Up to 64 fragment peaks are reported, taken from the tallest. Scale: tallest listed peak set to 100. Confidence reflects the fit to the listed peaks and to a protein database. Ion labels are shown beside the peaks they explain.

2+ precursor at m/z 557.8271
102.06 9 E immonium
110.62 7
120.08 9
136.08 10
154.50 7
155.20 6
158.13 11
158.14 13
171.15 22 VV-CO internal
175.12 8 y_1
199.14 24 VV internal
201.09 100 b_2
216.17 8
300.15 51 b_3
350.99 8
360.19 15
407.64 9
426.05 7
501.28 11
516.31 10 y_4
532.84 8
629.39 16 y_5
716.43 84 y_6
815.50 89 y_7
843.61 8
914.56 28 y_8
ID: AEVVSLLLDR
Confidence: almost certain
Mods: none
Molecular formula: C49H87N13O16
Mass error: +0.2 ppm
Share of listed intensity explained: 76%
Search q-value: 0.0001
From protein: Ankyrin repeat and KH domain-containing protein 1 (ANKHD1, Q8IWZ3)

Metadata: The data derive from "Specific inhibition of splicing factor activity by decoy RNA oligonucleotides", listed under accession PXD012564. Biological source: Homo sapiens. Conditions of this sample: strain: HEK293; material: nuclear extract; extract: biotinylated RNA oligonucleotide pull-down. Digest: trypsin. Instrument = Q Exactive. Processing: isotope clusters collapsed and converted to charge 1; other peaks left as measured.